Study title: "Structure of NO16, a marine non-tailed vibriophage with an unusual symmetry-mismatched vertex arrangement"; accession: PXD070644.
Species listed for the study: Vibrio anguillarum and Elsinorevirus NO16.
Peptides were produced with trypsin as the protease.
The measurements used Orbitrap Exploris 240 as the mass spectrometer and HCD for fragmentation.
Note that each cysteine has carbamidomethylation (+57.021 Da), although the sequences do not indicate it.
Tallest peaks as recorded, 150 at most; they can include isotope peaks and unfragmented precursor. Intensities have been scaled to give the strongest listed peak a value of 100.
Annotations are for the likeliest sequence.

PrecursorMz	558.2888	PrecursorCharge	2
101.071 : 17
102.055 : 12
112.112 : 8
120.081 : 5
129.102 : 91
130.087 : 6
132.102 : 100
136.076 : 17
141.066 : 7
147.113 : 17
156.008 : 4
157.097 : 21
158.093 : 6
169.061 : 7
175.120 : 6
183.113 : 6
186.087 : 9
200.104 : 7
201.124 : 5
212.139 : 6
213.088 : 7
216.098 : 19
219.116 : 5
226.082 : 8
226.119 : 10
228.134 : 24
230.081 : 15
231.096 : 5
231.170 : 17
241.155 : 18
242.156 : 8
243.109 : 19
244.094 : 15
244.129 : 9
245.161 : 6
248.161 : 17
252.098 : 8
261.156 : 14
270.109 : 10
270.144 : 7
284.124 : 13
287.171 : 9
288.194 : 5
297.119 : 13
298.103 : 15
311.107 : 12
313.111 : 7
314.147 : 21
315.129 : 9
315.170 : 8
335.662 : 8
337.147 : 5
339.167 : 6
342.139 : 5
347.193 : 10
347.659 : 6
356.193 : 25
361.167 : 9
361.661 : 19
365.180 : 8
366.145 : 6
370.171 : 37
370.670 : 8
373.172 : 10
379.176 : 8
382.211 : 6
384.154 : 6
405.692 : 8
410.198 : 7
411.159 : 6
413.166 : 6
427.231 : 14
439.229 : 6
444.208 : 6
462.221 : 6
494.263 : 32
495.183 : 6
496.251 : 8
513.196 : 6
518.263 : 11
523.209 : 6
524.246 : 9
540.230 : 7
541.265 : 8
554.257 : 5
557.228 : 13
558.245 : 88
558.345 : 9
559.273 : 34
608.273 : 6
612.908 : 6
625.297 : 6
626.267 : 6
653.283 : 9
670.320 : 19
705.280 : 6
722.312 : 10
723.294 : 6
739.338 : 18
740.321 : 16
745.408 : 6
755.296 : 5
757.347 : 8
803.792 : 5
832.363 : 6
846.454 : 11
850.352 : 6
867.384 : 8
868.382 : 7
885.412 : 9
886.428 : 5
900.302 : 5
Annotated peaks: y1 = 132.102 | y2 = 231.170 | y3 = 288.194 | b2 = 228.134 | b3 = 356.193 | b4 = 427.231 | b5 = 541.265 | b6 = 670.320 | b7 = 757.347 | b9 = 885.412 | b3-NH3 = 339.167 | b4-NH3 = 410.198 | b5-NH3 = 524.246 | b6-NH3 = 653.283 | b7-H2O = 739.338 | b7-NH3 = 740.321 | b9-H2O = 867.384 | SAG internal = 216.098 | ANE-H2O internal = 297.119 | NQA internal = 314.147 | ANE internal = 315.129 | immonium Q = 101.071 | immonium E = 102.055 | b9-H2O isotope = 868.382
Rank 1: INQANESAGVL
Estimated confidence: 99%
PTMs: none
Chemical formula: C46H78N14O18
Calculated monoisotopic mass: 1114.5619 Da
Precursor error: +1.1 ppm
Matched intensity: 29%
Backbone bonds with an ion: 9 of 10
Peptide ends: one end was not made by the enzyme
Residues the ladder does not order: I1-N2